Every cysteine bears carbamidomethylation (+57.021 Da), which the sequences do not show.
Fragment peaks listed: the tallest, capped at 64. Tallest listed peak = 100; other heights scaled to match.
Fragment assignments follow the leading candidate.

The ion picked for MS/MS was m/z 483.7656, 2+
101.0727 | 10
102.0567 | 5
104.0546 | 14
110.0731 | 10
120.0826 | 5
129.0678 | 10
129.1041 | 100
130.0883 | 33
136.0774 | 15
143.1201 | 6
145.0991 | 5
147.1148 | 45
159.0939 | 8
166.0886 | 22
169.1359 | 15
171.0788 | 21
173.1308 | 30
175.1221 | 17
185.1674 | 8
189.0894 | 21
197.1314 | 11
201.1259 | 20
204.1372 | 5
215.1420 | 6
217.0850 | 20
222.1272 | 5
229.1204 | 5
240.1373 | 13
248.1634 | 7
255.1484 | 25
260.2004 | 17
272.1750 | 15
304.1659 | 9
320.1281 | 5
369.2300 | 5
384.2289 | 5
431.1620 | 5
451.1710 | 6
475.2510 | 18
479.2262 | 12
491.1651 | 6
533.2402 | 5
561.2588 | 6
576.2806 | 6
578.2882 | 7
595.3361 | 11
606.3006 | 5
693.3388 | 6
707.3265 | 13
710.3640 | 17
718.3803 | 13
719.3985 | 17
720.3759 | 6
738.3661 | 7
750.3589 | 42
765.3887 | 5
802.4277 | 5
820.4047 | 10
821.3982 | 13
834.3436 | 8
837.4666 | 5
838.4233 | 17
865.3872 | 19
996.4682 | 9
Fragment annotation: 129.1041 -> y1-H2O | 147.1148 -> y1 | 130.0883 -> y1-NH3 | 475.2510 -> precursor-NH3^2+ | 260.2004 -> y2 | 838.4233 -> y7 | 710.3640 -> y6 | 104.0546 -> imm. M | 707.3265 -> b6 | 240.1373 -> b2-NH3 | 821.3982 -> y7-NH3 | 595.3361 -> y5 | 101.0727 -> imm. Q | 693.3388 -> y6-NH3 | 576.2806 -> b5 | 451.1710 -> int DFGM | 320.1281 -> int DFG | 120.0826 -> imm. F
Best candidate: KQDFGMIK
Match confidence: secure
PTMs: none
Theoretical neutral mass: 965.5004 Da
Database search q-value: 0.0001
From protein: TerD family protein (RAK27_13145, A0AAW9JVI9)
Protein positions: 130-137
Taxon: Carnobacterium maltaromaticum
Measured neutral mass: 965.517 Da
Stretches of unproven order: F4-G5

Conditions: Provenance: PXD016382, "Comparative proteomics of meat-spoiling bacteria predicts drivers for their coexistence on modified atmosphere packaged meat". The sample: material: bacterial cells; medium: meat simulation medium; time: exponential growth phase. Digest: trypsin. Setup: Q Exactive HF-X, HCD.